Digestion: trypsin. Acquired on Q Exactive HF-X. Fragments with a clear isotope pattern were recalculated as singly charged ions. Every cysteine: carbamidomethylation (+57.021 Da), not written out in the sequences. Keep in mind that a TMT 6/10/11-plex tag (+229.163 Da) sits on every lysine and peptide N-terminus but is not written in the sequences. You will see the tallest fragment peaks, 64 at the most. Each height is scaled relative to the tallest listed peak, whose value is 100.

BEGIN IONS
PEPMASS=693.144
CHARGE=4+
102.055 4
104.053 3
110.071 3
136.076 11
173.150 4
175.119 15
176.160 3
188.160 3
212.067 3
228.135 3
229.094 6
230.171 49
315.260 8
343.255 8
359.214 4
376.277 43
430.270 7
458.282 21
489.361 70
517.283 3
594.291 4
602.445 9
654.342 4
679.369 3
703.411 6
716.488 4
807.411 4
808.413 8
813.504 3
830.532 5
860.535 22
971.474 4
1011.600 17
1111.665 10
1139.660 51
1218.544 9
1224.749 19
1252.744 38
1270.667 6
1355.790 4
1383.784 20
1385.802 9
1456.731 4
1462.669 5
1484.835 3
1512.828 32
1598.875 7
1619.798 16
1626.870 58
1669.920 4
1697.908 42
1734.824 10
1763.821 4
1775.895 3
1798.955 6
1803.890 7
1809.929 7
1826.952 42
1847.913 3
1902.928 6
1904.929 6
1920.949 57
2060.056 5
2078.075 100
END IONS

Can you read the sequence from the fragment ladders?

At charge 4+, a precursor m/z of 693.144 gives a neutral mass of 2768.547 Da.

y ions read from the C-terminal end; the starting point is water plus a proton (19.018):
y1 376.277: +357.259 = K(+229.16)
y2 489.361: +113.084 = L/I
y3 602.445: +113.084 = L/I
y4 716.488: +114.043 = N
y5 830.532: +114.044 = N
From: last y ion; to: whole peptide (MH+); difference: 1939.02 = a gap of unknown composition

b ladder from the N-terminus, baseline proton = 1.007:
b1 359.214: +358.207 = E with the terminal +229.16
b3 517.283: +158.069 = a mass that would fit A + S, or G + T
b4 654.342: +137.059 = H
b5 1011.600: +357.258 = K(+229.16)
b6 1139.660: +128.060 = Q
b7 1252.744: +113.084 = L/I
b8 1383.784: +131.040 = M
b9 1512.828: +129.044 = E
b10 1626.870: +114.042 = N
b11 1697.908: +71.038 = A
b12 1826.952: +129.044 = E

Joining the ladders at b 1826.952 and y 830.532: 113.08 = L/I

That gives E[158.069]HKQLMENAELNNLLK; these steps do not settle the rest. Mass does not tell L from I, so L stands for either.

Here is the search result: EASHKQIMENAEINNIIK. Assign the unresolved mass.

158.069: AS, 158.069 by calculation
Its calculated mass is 2768.546 Da, and the precursor gives 2768.547.

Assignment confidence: almost certain, 99%
Matched peaks: 102.055 = immonium E; 104.053 = immonium M; 110.071 = immonium H; 228.135 = internal IN; 229.094 = internal NN; 230.171 = cleaved tag; 359.214 = b(1); 376.277 = y(1); 489.361 = y(2); 517.283 = b(3); 602.445 = y(3); 654.342 = b(4); 716.488 = y(4); 813.504 = y(5)-NH3; 830.532 = y(5); 1011.600 = b(5); 1111.665 = a(6); 1139.660 = b(6); 1224.749 = a(7); 1252.744 = b(7); 1355.790 = a(8); 1383.784 = b(8); 1484.835 = a(9); 1512.828 = b(9); 1598.875 = a(10); 1626.870 = b(10); 1669.920 = a(11); 1697.908 = b(11); 1798.955 = a(12); 1809.929 = b(12)-NH3; 1826.952 = b(12)